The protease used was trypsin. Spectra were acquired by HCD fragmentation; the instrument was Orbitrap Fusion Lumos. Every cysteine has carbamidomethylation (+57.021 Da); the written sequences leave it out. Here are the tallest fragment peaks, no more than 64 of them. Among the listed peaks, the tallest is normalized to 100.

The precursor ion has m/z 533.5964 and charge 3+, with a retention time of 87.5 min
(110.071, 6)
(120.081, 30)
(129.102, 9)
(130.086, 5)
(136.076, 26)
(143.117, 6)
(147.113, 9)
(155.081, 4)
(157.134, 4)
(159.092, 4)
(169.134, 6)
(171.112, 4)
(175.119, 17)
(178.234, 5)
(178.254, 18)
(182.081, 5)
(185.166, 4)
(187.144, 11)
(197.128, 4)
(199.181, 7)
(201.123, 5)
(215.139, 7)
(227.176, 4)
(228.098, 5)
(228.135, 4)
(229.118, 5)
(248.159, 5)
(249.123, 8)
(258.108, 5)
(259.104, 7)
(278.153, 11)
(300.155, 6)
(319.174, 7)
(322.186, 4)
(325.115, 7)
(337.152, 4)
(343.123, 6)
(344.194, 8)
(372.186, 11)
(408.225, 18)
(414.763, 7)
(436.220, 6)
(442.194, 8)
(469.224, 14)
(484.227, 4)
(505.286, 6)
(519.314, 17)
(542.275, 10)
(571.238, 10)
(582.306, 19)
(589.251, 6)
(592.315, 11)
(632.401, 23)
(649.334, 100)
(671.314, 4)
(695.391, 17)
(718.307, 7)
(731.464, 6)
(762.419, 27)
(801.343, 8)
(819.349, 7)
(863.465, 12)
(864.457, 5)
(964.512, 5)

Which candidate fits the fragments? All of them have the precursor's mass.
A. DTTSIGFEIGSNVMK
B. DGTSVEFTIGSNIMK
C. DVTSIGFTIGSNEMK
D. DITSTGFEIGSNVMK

B

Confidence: high, 99%
Ions assigned: 147.113: y1, 278.153: y2, 505.286: y4, 592.315: y5, 649.334: y6, 762.419: y7, 863.465: y8, 589.251: b6, 129.102: y1-H2O, 130.086: y1-NH3, 343.123: b4-H2O, 442.194: b5-H2O, 571.238: b6-H2O, 718.307: b7-H2O, 819.349: b8-H2O, 259.104: internal GSN, 372.186: internal IGSN, 120.081: imm F